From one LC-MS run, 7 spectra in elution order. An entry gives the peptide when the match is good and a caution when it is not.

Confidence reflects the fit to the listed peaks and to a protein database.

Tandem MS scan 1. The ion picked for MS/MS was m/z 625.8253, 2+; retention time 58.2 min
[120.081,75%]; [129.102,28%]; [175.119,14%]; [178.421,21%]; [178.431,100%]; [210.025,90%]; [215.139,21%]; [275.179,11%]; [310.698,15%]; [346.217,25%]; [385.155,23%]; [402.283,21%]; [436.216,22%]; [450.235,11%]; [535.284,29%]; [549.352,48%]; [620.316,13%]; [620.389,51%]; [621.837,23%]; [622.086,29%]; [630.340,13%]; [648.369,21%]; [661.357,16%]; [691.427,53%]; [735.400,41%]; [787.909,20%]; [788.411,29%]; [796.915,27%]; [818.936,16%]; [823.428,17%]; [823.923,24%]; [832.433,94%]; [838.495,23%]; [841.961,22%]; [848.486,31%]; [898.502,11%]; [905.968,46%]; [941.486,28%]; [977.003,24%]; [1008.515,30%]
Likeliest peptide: EIC(+57.02)LSIVSSSR
Probability correct: 0.99
Mods: carbamidomethylation on C3
Chemical formula: C51H91N15O19S
Monoisotopic mass: 1249.6336 Da
Precursor mass error: +1.9 ppm
Bond coverage: 7 of 10
Protein's organism: Homo sapiens
Order not shown by the fragments: E1-I2
Peak identities: 175.119 is y1+ | 436.216 is y4+ | 535.284 is y5+ | 648.369 is y6+ | 735.400 is y7+ | 848.486 is y8+ | 1008.515 is y9+ | 385.155 is b3-H2O+ | 215.139 is a2+

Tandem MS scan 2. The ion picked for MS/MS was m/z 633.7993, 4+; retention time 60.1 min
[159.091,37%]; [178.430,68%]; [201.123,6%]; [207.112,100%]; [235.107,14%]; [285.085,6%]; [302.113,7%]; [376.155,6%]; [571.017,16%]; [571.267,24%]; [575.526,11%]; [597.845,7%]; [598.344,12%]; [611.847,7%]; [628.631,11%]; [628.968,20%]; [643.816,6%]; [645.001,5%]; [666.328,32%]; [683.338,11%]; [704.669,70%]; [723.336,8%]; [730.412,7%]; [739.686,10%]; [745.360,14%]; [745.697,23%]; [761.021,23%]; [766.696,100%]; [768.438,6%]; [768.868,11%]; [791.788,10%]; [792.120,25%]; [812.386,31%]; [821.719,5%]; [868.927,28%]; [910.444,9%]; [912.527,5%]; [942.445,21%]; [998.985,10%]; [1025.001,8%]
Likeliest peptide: AYWDIM(+15.99)ISN(+0.98)HQNSNRYLYAR
Probability correct: 0.35
Runners-up: AYWDIM(+15.99)ISNHQNSN(+0.98)RYLYAR (prob. 0.25); AYWDIM(+15.99)ISNHQN(+0.98)SNRYLYAR (prob. 0.20); AYWDIM(+15.99)ISNHQ(+0.98)NSNRYLYAR (prob. 0.10)
The fragments leave the site open.
Protein's organism: Homo sapiens
Peak identities for the first candidate: 768.868 is y12++ | 812.386 is y13++ | 868.927 is y14++ | 942.445 is y15++ | 628.631 is y15+++ | 998.985 is y16++ | 666.328 is y16+++ | 704.669 is y17+++ | 766.696 is y18+++ | 235.107 is b2+ | 910.444 is y15-CH4SO++ | 207.112 is a2+ | 201.123 is IS internal | 302.113 is WD internal | 376.155 is DIM(+15.99) internal | 159.091 is imm W | 628.968 is y15+++ isotope

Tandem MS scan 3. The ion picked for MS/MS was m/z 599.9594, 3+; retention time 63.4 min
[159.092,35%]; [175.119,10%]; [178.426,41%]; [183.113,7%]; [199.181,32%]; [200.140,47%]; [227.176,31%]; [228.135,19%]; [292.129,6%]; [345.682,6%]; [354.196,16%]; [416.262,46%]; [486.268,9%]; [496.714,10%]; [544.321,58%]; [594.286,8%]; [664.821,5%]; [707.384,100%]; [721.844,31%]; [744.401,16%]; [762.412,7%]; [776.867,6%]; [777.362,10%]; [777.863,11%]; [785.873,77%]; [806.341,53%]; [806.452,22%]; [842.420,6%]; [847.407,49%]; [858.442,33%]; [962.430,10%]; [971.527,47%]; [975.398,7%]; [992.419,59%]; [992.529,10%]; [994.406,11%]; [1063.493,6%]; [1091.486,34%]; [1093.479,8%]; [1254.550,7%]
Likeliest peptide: NLQNNAEWVYQGAIR + a sodium ion in place of a proton (+21.982 Da) (site open)
Probability correct: 0.90
Protein's organism: Homo sapiens
Peak identities: 175.119 is y1+ | 416.262 is y4+ | 544.321 is y5+ | 707.384 is y6+ | 354.196 is y6++ | 806.452 is y7+ | 992.529 is y8+ | 664.821 is y11++ | 721.844 is y12++ | 785.873 is y13++ | 842.420 is y14++ | 228.135 is b2+ | 806.341 is b7+ | 992.419 is b8+ | 1091.486 is b9+ | 1254.550 is b10+ | 345.682 is y6-NH3++ | 776.867 is y13-H2O++ | 777.362 is y13-NH3++ | 975.398 is b8-NH3+ | 200.140 is a2+ | 1063.493 is a9+ | 594.286 is precursor-NH3+++ | 292.129 is YQ internal | 159.092 is imm W | 777.863 is y13-NH3++ isotope

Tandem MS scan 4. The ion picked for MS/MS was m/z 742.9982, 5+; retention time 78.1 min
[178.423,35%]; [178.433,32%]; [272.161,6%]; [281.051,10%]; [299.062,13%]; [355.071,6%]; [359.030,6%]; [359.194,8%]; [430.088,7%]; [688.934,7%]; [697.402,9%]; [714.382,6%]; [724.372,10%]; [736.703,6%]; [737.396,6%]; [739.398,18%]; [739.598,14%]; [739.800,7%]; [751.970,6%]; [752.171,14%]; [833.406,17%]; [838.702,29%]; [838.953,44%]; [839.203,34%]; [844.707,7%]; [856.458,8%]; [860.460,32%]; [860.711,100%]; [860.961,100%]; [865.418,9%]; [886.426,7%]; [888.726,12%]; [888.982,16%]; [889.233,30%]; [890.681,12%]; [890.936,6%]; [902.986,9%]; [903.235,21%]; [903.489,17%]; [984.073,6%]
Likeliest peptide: TGISPLALIKGM(+15.99)TRPLSTLISSSQSC(+57.02)QYTLDAKR at M+1
Probability correct: 0.25
Peak identities: 272.161 is b3+ | 359.194 is b4+ | 984.073 is b19++ | 739.398 is precursor-NH3^5 | 739.598 is precursor-NH3^5 isotope | 739.800 is precursor-NH3^5 2nd isotope

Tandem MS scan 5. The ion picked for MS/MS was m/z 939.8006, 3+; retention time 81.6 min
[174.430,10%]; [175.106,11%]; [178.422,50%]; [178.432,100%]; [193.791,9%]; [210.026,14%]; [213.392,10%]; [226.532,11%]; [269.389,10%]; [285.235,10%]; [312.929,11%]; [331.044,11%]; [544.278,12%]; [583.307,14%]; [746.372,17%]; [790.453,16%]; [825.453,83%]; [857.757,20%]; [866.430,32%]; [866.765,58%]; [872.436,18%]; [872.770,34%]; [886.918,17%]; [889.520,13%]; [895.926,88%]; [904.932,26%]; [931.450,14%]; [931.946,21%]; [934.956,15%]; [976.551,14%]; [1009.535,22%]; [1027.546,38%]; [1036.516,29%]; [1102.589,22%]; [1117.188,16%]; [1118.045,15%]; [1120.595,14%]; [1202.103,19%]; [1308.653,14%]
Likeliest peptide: TTPPSVYPLAPGC(+57.02)GDTTGS(-18.01)SVTLGC(+57.02)LVK
Probability correct: 0.10
Runners-up: TTPPSVYPLAPGC(+57.02)GDT(-18.01)TGSSVTLGC(+57.02)LVK (prob. 0.10); TTPPSVYPLAPGC(+57.02)GD(-18.01)TTGSSVTLGC(+57.02)LVK (prob. 0.10); TTPPSVYPLAPGC(+57.02)GDTT(-18.01)GSSVTLGC(+57.02)LVK (prob. 0.10)
The fragments leave the site open.
Peak identities for the first candidate: 790.453 is y7+ | 889.520 is y8+ | 976.551 is y9+ | 1102.589 is y11+ | 895.926 is y18++ | 931.450 is y19++ | 1036.516 is y21++ | 1118.045 is y22++ | 872.436 is y26+++ | 583.307 is b6+ | 746.372 is b7+ | 1027.546 is b10+ | 886.918 is y18-H2O++ | 1202.103 is y24-H2O++ | 1009.535 is b10-H2O+ | 175.106 is a2+ | 544.278 is PPSVY internal | 872.770 is y26+++ isotope | 931.946 is y19++ isotope

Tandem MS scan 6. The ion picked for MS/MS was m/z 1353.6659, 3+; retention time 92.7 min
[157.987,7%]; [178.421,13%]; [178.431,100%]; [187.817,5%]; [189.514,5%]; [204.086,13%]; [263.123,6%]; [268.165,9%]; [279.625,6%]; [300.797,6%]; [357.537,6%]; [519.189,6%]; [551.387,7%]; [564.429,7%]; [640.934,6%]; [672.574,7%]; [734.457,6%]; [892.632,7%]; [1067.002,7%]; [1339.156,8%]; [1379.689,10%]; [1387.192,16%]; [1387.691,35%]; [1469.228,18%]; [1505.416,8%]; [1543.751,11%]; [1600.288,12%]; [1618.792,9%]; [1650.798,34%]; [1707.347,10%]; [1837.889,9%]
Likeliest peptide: ATLVC(+57.02)TITDFYPGVVTVDWKVDGTPVTQ(+0.98)GM(+15.99)ETTQPSK
Probability correct: 0.20
Runners-up: ATLVC(+57.02)TITDFYPGVVTVDWKVDGTPVTQGM(+15.99)ETTQ(+0.98)PSK (prob. 0.15); ATLVC(+57.02)TITDFYP(+15.99)GVVTVDWKVDGTPVTQ(+0.98)GMETTQPSK (prob. 0.05)
The fragments leave the site open.
Peak identities for the first candidate: 1339.156 is y25++ | 1387.691 is y26++ | 1469.228 is y27++ | 1600.288 is y29++ | 1650.798 is y30++ | 1707.347 is y31++ | 1837.889 is y33++ | 1618.792 is y30-CH4SO++ | 268.165 is b3-H2O+

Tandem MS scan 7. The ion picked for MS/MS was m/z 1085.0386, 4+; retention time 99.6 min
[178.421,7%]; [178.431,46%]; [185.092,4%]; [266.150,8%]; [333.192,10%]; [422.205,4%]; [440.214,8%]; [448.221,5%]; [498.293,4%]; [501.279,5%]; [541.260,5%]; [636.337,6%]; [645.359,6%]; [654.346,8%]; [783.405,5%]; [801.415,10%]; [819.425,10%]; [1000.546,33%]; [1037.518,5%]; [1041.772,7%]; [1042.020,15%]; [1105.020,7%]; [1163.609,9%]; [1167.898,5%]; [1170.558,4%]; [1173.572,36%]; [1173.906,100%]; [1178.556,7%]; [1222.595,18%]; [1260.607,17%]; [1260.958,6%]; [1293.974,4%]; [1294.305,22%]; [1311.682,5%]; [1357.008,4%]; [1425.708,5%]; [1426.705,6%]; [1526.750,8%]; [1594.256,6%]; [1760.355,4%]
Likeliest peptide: SSPSVTLFPPSSEELETNKATLVC(+57.02)TITDFYPGVVTVDWK and a sodium ion in place of a proton (+21.982 Da), position not fixed by the fragments
Probability correct: 0.40
Peak identities: 333.192 is y2+ | 448.221 is y3+ | 1000.546 is y9+ | 1163.609 is y10+ | 1425.708 is y12+ | 1526.750 is y13+ | 1173.572 is y31+++ | 1222.595 is y32+++ | 1293.974 is y34+++ | 819.425 is b8+ | 440.214 is b5-H2O+ | 541.260 is b6-H2O+ | 654.346 is b7-H2O+ | 801.415 is b8-H2O+ | 498.293 is PSVTL internal | 645.359 is PSVTLF internal | 1173.906 is y31+++ isotope | 1426.705 is y12+ isotope

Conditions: The sample was obtained from Homo sapiens. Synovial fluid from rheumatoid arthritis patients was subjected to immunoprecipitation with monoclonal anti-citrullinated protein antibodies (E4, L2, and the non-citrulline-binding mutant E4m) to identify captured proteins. Recorded for this sample: material: synovial fluid, immunoprecipitated; clinical group: rheumatoid arthritis. The digesting enzyme was trypsin. Spectra were acquired by HCD fragmentation; the instrument was Orbitrap Fusion Lumos.